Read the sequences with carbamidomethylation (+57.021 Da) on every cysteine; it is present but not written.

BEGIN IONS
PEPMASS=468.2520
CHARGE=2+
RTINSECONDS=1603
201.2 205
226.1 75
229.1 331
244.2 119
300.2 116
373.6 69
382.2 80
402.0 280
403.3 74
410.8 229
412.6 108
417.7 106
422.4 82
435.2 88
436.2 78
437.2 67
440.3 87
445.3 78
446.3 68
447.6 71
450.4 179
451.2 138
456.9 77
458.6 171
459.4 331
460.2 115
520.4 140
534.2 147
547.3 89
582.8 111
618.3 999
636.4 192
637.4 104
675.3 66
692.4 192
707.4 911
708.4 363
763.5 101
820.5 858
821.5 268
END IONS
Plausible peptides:
1. VEAYAGTKP	99%
Chemical formula: C42H66N10O14
Calculated monoisotopic mass: 934.4760 Da
Error: +14.4 ppm
Bonds covered: 5 of 8
Neutral mass: 934.489 Da
Residues the ladder does not order: V1-E2, Y4-A5, G6-T7
Peak assignments: 201.2 a2+ | 226.1 y2-H2O+ | 229.1 b2+ | 244.2 y2+ | 300.2 b3+ | 435.2 a4+ | 445.3 b4-H2O+ | 459.4 prec-H2O++ | 534.2 b5+ | 636.4 y6+ | 637.4 y6+ isotope | 675.3 b7-NH3+ | 692.4 b7+ | 707.4 y7+ | 708.4 y7+ isotope | 820.5 b8+ | 821.5 b8+ isotope

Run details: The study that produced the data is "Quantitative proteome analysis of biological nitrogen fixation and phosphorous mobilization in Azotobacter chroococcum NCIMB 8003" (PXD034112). Cells washed in phosphate buffer, sonicated, proteins precipitated with 2D Clean-Up kit, resuspended in urea buffer; label-free LC-MS/MS on Orbitrap Fusion. The sample: organism: Azotobacter chroococcum; strain: NCIMB 8003; material: cells. enzyme=trypsin. MS2 spectra: CID, acquired on Orbitrap Fusion. The fragment scans are low resolution (about ±0.5 m/z).